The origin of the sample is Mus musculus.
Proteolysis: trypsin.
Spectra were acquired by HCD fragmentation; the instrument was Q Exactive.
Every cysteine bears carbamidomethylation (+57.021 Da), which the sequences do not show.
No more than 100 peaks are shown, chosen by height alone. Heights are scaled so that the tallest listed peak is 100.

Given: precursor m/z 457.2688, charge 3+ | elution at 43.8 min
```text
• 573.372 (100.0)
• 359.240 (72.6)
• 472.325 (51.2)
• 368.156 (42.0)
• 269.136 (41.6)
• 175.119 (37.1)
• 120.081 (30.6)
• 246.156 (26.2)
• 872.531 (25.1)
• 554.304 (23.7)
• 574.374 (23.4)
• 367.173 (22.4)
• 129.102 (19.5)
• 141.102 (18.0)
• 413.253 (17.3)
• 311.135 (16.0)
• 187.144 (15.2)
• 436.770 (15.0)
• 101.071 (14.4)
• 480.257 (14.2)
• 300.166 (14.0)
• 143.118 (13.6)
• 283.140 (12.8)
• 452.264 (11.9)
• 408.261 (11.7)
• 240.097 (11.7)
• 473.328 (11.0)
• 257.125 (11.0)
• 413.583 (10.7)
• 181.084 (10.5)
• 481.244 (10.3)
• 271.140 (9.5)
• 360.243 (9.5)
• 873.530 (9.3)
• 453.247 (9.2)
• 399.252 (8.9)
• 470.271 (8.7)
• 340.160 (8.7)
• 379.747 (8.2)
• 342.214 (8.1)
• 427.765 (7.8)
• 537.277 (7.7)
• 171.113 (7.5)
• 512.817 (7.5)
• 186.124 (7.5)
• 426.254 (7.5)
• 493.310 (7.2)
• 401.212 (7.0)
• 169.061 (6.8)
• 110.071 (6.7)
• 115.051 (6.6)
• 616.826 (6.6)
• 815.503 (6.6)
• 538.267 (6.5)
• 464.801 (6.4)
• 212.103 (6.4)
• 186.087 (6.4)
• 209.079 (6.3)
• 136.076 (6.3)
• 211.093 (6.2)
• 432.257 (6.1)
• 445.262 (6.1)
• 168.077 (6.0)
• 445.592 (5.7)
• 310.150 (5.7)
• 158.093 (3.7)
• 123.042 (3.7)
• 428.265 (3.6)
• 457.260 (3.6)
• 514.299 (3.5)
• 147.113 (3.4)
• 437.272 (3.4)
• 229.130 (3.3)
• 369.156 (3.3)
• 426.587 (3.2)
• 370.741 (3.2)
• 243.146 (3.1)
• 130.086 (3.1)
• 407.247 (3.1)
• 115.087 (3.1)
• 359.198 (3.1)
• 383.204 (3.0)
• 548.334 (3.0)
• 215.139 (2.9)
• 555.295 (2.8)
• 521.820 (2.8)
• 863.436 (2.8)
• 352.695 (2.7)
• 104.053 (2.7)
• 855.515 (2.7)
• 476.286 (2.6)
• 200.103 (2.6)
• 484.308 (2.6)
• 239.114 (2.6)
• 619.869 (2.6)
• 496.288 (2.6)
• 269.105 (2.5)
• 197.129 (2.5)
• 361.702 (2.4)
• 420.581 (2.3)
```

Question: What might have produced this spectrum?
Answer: QGAAGIGK(gg)TILAR
How sure: confident, 99%

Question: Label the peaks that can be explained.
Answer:
a1: 101.07
int GI-28: 143.12
a2: 158.09
b2-18: 168.08
b2-17: 169.06
int GI: 171.11
y1: 175.12
b2: 186.09
int TI-28: 187.14
int TI-18: 197.13
int GAA: 200.10
int TI: 215.14
a3: 229.13
b3-18: 239.11
b3-17: 240.10
y2: 246.16
b3: 257.13
int GK(gg): 300.17
b4-18: 310.15
b4-17: 311.14
y3-17: 342.21
y3: 359.24
y3+i: 360.24
b5-18: 367.17
b5-17: 368.16
b5-17+i: 369.16
int GK(gg)T-18: 383.20
y6-18(2+): 399.25
int GK(gg)T: 401.21
y6(2+): 408.26
int IGK(gg): 413.25
y7-18(2+): 427.77
y7-18(2+)+i: 428.27
y7(2+): 436.77
y7(2+)+i: 437.27
int GIGK(gg): 470.27
y4: 472.33
y4+i: 473.33
b6-18: 480.26
b6-17: 481.24
y8-18(2+): 484.31
y8(2+): 493.31
y9-18(2+): 512.82
int IGK(gg)T: 514.30
y9(2+): 521.82
b7-18: 537.28
b7-17: 538.27
y10-18(2+): 548.33
b7: 555.30
y5: 573.37
y5+i: 574.37
y6: 815.50
y7: 872.53
y7+i: 873.53